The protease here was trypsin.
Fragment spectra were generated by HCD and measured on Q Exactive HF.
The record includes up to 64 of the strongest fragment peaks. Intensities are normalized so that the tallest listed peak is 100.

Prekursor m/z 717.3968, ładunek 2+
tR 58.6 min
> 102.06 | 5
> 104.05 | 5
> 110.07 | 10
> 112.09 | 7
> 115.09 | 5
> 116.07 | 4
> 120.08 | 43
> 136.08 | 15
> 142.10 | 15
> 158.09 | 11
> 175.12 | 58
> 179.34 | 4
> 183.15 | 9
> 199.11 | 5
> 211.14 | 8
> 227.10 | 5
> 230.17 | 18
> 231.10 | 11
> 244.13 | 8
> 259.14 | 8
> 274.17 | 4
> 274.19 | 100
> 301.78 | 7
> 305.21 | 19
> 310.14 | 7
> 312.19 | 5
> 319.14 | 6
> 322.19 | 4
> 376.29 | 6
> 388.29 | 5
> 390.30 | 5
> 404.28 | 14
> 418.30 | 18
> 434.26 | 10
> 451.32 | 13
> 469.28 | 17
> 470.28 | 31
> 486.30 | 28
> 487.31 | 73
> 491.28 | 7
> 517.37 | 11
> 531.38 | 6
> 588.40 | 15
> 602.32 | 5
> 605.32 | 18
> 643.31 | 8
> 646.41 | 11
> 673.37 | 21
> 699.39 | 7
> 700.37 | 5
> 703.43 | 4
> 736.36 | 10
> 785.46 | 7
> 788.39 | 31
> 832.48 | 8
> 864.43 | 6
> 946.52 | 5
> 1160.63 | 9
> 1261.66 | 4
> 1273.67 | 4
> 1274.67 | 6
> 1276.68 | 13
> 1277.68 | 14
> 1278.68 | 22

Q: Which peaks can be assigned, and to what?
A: imm. E (102.06), imm. R-NH3 (112.09), y1-NH3 (158.09), y1 (175.12), y2 (274.19), intact tag (305.21), a1 (390.30), b1 (418.30), y4-H2O (470.28), b2 (531.38), y5 (602.32), b3 (646.41), b4 (703.43), y7 (788.39), b5 (832.48), b6 (946.52), b8 (1160.63)

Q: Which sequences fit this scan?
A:
- [TMTpro]-LLDGENVDVR: 99%

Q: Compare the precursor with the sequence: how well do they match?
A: The deviation from the calculated m/z of 717.3996 is -3.9 ppm.

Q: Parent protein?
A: Disease resistance protein RPP2B (RPP2B, F4JT80), residues 271 to 280; the same sequence is also encoded elsewhere (other genes: 2).

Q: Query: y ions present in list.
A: y1, y2, y5 and y7.